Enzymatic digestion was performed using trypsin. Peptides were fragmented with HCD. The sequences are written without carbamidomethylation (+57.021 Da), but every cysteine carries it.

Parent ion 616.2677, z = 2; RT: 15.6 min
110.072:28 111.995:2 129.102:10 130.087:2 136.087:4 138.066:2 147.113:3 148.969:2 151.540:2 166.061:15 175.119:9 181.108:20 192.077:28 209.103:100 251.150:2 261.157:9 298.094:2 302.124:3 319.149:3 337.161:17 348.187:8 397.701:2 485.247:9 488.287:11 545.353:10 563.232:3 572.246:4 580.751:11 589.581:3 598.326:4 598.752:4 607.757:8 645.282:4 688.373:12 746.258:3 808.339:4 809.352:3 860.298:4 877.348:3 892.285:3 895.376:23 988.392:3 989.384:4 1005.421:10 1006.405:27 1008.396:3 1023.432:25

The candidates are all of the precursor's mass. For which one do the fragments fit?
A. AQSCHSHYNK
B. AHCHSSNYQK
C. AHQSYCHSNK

It's C: AHQSYCHSNK. Matched b and y fragment ions: 3 for A, 4 for B and 11 for C.

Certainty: 99%
What each peak is:
110.072: Imm-H
129.102: y1-H2O
130.087: y1-NH3
147.113: y1
181.108: a2
209.103: b2
261.157: y2
298.094: internal CH
319.149: b3-H2O
337.161: b3
348.187: y3
485.247: y4
580.751: y9^2
607.757: parent-NH3^2
645.282: y5
808.339: y6
895.376: y7
1005.421: y8-H2O
1006.405: y8-NH3
1023.432: y8